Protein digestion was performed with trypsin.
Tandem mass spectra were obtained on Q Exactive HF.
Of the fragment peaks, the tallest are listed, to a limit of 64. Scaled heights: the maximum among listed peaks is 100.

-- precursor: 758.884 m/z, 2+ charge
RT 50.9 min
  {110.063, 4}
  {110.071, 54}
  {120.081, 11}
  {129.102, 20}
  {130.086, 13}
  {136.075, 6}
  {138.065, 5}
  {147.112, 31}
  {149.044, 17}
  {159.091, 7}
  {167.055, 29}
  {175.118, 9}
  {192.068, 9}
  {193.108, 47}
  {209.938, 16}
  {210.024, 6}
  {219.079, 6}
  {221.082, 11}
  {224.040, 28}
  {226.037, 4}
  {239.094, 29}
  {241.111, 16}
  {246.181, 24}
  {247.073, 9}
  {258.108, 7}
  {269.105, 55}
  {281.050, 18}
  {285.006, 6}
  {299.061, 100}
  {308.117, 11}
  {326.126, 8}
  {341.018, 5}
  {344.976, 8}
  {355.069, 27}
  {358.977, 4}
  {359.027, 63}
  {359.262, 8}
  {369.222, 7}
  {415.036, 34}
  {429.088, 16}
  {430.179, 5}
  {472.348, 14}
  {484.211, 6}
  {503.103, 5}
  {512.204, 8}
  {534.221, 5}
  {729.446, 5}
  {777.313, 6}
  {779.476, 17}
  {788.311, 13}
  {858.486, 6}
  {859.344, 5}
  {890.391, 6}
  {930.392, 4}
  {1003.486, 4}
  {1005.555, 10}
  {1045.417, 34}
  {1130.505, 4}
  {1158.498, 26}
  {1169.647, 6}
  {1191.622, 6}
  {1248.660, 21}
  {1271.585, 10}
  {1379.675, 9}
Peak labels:
110.071 H immonium
120.081 F immonium
129.102 y1-H2O
130.086 y1-NH3
147.112 y1
159.091 W immonium
241.111 a2
246.181 y2
258.108 int. AAD
269.105 b2
308.117 b3-H2O
326.126 b3
359.262 y3
430.179 b7 2+
472.348 y4
484.211 a4
512.204 b4
729.446 y7
788.311 b6
858.486 y8
859.344 b7
930.392 b8
1005.555 y9
1045.417 b9
1130.505 a10
1158.498 b10
1191.622 y10
1248.660 y11
1271.585 b11
1379.675 y12
Rank 1: HMGWFEAADLIVK (prob. 99%)
Chemical formula: C71H105N17O18S
Intensity explained: 44%
Observed mass: 1515.753 Da
Order not shown by the fragments: none